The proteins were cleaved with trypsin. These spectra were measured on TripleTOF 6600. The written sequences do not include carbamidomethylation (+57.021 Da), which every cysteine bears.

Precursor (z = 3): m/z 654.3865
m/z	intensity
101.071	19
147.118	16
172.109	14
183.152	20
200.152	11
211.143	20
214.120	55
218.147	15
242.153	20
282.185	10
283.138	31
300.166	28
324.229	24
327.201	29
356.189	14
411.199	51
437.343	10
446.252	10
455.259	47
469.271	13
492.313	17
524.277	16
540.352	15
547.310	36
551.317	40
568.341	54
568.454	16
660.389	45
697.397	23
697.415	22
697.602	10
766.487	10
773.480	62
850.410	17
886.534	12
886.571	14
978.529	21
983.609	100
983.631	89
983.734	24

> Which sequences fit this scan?
VNIQLPGQQPLLITEVAK (prob. 99%)

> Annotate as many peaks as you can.
y1 +K 147.118
y2 +A 218.147
y4 +EV 446.252
y5 +T 547.310
y6 +I 660.389
y7 +L 773.480
y8 +L 886.571
y9 +P 983.609
y9++ 492.313
y13++ 697.415
b2 +VN 214.120
b3 +I 327.201
b4 +Q 455.259
b5 +L 568.341
b9 978.529
b5-NH3 551.317
a5 540.352
int(LP-CO) 183.152
int(LP) 211.143
int(IQ) 242.153
int(PGQ) 283.138
int(PLL) 324.229
int(NIQ) 356.189
int(PGQQ) 411.199
int(NIQL) 469.271
Q immonium 101.071

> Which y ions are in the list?
y1, y2, y4, y5, y6, y7, y8, y9 and y13.

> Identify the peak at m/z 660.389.
The signal at m/z 660.389 is annotated y6: the last 6 residues (ITEVAK), charge 1+.

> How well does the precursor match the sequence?
The expected m/z is 654.3858, making the error +1.0 ppm.

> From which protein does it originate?
Reverse transcriptase domain-containing protein (VitviT2T_018375, A0ABY9CX56), residues 724 to 741 (not unique: other genes encoding it, 7).